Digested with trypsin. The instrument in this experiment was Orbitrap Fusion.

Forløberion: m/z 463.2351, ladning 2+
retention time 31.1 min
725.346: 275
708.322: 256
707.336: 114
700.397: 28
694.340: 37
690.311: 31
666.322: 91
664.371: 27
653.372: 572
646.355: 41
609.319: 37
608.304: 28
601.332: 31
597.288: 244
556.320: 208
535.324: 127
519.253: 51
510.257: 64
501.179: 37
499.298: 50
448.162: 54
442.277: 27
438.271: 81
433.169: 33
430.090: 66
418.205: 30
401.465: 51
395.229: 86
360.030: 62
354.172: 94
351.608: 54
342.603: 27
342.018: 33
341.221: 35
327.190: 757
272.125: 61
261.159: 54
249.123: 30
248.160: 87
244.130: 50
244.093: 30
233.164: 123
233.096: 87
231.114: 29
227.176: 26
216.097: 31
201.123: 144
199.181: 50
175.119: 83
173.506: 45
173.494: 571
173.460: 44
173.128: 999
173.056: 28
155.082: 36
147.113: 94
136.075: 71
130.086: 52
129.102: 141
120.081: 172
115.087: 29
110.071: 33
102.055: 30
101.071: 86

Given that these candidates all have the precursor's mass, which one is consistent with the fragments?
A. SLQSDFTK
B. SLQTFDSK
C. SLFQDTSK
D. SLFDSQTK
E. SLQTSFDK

SLQSDFTK, choice A.

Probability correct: 99%
What each peak is:
a2	173.128
y6	725.346
y6-NH3	708.322
y5	597.288
immonium F	120.081
b2	201.123
y1-H2O	129.102
y6-H2O	707.336
y6-H2O 2+	354.172
y1	147.113
y2	248.160
immonium Q	101.071
y3	395.229
y4	510.257
y1-NH3	130.086
Further peaks fit a co-eluting peptide: DGVPGGPGLR, charge 2, m/z 462.75; its peaks: b2 173.056, y1 175.119, b3 272.125, y4 442.277, y5 499.298, y6 556.320, y7 653.372